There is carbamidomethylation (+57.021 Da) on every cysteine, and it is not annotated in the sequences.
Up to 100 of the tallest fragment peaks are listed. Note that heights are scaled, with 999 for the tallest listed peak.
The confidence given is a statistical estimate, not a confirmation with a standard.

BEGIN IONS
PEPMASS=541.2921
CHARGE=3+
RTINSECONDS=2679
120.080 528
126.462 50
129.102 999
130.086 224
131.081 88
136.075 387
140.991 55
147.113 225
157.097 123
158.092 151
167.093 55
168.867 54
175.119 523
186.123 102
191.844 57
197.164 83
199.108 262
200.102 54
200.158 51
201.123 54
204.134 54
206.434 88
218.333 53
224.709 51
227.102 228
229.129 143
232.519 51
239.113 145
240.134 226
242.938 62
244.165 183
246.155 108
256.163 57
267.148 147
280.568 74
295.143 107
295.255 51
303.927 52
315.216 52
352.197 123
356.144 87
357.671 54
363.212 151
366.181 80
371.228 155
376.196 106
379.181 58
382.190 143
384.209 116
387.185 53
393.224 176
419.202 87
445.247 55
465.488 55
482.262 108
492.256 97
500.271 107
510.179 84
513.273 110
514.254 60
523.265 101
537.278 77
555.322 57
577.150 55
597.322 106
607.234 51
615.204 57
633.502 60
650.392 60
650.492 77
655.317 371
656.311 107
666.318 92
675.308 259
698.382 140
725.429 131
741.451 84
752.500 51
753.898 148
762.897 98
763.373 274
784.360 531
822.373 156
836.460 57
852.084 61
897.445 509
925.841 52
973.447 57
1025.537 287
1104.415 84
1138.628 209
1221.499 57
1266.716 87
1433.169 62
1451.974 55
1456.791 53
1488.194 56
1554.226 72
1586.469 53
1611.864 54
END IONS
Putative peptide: PEEKLKLEDFFAR
Conf.: confident
Modified residues: none
Chemical formula: C75H116N18O22
Matched intensity: 44%
Backbone bonds with an ion: 11 of 12
Taxon: Homo sapiens
Precursor neutral mass: 1620.854 Da
Annotated peaks: 120.080 -> imm F; 158.092 -> y1-NH3; 175.119 -> y1; 199.108 -> a2; 227.102 -> b2; 229.129 -> y2-NH3; 246.155 -> y2; 267.148 -> FF-CO internal; 295.143 -> FF internal; 356.144 -> b3; 363.212 -> b6^2; 366.181 -> FFA internal; 371.228 -> EKL internal; 376.196 -> y3-NH3; 387.185 -> EEK internal; 393.224 -> y3; 500.271 -> EEKL internal; 513.273 -> y8^2; 523.265 -> y4-NH3; 597.322 -> b5; 655.317 -> y5; 698.382 -> y11^2; 753.898 -> y12-H2O^2; 762.897 -> y12^2; 784.360 -> y6; 897.445 -> y7; 1025.537 -> y8; 1138.628 -> y9; 1266.716 -> y10

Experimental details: The biological source of the sample is Homo sapiens. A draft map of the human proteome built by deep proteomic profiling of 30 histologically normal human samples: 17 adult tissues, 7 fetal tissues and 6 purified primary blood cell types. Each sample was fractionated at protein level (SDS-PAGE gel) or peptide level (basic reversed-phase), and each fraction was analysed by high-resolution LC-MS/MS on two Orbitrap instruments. Sample conditions: clinical group: histologically normal; time: fetal; material: testis; extract: basic reversed-phase peptide fractionation; method: basic reversed-phase fractionation, LTQ Orbitrap Elite; fraction: 29. Precursors were fragmented using HCD.